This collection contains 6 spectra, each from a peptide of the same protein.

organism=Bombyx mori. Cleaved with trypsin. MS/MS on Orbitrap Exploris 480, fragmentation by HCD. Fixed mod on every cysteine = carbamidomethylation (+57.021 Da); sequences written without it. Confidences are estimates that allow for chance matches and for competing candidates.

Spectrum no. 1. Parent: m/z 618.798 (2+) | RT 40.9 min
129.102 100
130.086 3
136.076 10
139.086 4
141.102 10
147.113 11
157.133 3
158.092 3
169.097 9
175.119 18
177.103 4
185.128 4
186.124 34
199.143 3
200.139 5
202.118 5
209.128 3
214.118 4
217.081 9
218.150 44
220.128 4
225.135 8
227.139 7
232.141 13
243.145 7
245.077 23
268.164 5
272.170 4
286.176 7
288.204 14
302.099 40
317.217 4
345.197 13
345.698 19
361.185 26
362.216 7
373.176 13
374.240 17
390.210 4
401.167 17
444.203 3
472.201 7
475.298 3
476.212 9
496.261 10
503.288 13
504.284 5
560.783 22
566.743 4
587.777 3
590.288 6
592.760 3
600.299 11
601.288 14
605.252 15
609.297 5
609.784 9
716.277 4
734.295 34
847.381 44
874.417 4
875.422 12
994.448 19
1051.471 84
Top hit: GKGFLEEDEGR (99%)
Peak labels:
175.119	y1
232.141	y2
361.185	y3
476.212	y4
605.252	y5
734.295	y6
847.381	y7
994.448	y8
1051.471	y9
590.288	y10^2+
186.124	b2
243.145	b3
390.210	b4
158.092	y1-NH3
716.277	y6-H2O
169.097	b2-NH3
225.135	b3-H2O
362.216	a4
217.081	int. ED-CO
245.077	int. ED
302.099	int. DEG

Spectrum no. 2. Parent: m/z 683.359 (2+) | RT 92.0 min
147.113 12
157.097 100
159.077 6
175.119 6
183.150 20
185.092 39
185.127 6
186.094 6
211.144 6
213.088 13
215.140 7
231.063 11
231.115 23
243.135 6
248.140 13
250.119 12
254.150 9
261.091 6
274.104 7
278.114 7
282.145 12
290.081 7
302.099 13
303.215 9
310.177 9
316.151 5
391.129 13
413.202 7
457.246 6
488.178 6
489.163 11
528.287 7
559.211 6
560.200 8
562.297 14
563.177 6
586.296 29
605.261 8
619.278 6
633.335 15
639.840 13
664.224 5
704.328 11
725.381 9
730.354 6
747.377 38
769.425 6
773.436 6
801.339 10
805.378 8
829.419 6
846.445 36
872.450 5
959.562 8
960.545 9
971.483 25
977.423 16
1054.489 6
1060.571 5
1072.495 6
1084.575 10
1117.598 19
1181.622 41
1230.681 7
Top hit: SPPISDLQAFYK (99%)
Peak labels:
147.113	y1
310.177	y2
457.246	y3
528.287	y4
769.425	y6
971.483	y8
1084.575	y9
1181.622	y10
639.840	y11^2+
185.092	b2
282.145	b3
157.097	a2
254.150	a3
316.151	int. ISD
413.202	int. PISD
186.094	b2 13C
Further peaks fit a co-eluting peptide: QFNDALELGTIVNASGDRK, charge 3, m/z 683.35; its peaks: y2 303.215, y5 562.297, y6 633.335, y7 747.377, y8 846.445, y10 1060.571, y11 1117.598, y12 1230.681

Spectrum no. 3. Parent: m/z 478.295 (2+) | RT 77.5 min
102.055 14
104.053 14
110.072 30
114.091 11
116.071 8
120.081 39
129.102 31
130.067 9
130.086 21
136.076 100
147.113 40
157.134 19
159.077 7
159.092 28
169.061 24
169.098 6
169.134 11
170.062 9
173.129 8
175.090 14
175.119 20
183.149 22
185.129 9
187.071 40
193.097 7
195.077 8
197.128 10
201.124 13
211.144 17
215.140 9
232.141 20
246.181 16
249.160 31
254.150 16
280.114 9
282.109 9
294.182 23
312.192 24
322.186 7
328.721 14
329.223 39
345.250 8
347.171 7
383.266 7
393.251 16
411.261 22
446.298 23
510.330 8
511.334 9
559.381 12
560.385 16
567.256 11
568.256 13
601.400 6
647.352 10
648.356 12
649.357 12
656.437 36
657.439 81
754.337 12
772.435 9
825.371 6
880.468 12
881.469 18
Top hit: EGIPLTVVK (99%)
Peak labels:
147.113	y1
246.181	y2
345.250	y3
446.298	y4
559.381	y5
656.437	y6
328.721	y6^2+
187.071	b2
129.102	y1-H2O
130.086	y1-NH3
215.140	y4-NH3^2+
169.061	b2-H2O
102.055	a1
159.077	a2
294.182	int. PLT-H2O
312.192	int. PLT
411.261	int. PLTV
510.330	int. PLTVV

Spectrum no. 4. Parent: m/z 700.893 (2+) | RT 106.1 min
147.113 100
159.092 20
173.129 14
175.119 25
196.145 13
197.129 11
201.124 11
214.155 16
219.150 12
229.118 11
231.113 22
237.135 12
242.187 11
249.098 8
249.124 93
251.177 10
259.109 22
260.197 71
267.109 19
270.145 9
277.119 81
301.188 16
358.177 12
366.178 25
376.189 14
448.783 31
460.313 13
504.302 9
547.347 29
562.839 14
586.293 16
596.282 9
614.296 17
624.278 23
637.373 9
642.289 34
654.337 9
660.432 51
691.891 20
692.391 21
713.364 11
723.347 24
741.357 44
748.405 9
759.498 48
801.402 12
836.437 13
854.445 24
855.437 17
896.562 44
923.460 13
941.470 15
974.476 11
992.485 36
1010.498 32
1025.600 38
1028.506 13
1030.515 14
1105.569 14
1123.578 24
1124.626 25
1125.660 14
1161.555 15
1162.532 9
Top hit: EFVEHVLSSILK (99%)
Peak labels:
147.113	y1
260.197	y2
460.313	y4
547.347	y5
660.432	y6
759.498	y7
896.562	y8
448.783	y8^2+
1025.600	y9
562.839	y10^2+
277.119	b2
376.189	b3
642.289	b5
741.357	b6
854.445	b7
941.470	b8
1028.506	b9
242.187	y2-H2O
504.302	y9-H2O^2+
259.109	b2-H2O
358.177	b3-H2O
624.278	b5-H2O
723.347	b6-H2O
836.437	b7-H2O
923.460	b8-H2O
1010.498	b9-H2O
1123.578	b10-H2O
249.124	a2
614.296	a5
713.364	a6
691.891	precursor-H2O^2+
173.129	int. LS-CO
201.124	int. LS
229.118	int. VE
237.135	int. HV
249.098	int. EH-H2O
267.109	int. EH
366.178	int. VEH
692.391	precursor-H2O^2+ 13C
Further peaks fit a co-eluting peptide: QIMTQFFNFAR, charge 2, m/z 701.85; its peaks: y1 175.119, y5 654.337, y6 801.402, y8 1030.515, y9 1161.555

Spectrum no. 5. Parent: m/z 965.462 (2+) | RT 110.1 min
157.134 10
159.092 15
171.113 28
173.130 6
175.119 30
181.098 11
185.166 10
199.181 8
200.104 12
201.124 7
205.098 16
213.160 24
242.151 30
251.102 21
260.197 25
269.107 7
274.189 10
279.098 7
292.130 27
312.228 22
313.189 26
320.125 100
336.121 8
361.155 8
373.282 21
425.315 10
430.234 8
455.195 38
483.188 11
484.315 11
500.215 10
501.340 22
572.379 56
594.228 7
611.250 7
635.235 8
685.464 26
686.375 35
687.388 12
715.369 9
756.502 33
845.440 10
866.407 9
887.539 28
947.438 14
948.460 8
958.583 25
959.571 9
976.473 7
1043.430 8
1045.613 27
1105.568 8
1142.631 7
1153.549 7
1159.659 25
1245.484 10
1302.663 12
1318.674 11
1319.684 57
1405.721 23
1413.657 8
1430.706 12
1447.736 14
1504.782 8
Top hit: FGDYQCNSAMAIAQLLK (99%)
Peak labels:
260.197	y2
373.282	y3
501.340	y4
572.379	y5
685.464	y6
756.502	y7
887.539	y8
958.583	y9
1045.613	y10
1159.659	y11
1319.684	y12
1447.736	y13
205.098	b2
320.125	b3
483.188	b4
611.250	b5
1245.484	b11
484.315	y4-NH3
1142.631	y11-NH3
1302.663	y12-NH3
1430.706	y13-NH3
715.369	y13-H2O^2+
594.228	b5-NH3
292.130	a3
455.195	a4
200.104	int. AQ
242.151	int. QL
251.102	int. DY-CO
279.098	int. DY
313.189	int. IAQ
336.121	int. GDY
361.155	int. SAMA

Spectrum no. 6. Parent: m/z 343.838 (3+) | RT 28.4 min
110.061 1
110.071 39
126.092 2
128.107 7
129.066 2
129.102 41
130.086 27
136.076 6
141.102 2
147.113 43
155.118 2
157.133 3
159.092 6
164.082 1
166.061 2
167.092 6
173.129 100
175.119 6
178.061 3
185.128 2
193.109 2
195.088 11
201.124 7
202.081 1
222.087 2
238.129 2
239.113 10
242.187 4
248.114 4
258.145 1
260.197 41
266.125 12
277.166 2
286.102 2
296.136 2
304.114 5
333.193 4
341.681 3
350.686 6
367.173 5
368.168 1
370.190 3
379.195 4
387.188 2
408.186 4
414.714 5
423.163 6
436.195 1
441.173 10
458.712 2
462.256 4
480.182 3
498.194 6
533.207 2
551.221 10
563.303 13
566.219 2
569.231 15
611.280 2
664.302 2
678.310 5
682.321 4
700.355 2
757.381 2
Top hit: LTHESEWK (98%)
Peak labels:
147.113	y1
333.193	y2
678.310	y5
408.186	y6^2+
458.712	y7^2+
129.102	y1-H2O
130.086	y1-NH3
110.071	imm(H)
159.092	imm(W)

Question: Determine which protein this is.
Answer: Probable arginine--tRNA ligase, cytoplasmic (101737924, A0A8R1WK71).

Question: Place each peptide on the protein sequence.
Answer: FGDYQCNSAMAIAQLLK (134-150), EFVEHVLSSILK (193-204), SPPISDLQAFYK (286-297), GKGFLEEDEGR (374-384), EGIPLTVVK (394-402), LTHESEWK (590-597).

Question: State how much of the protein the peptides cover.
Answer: A total of 69 of 683 residues (10%).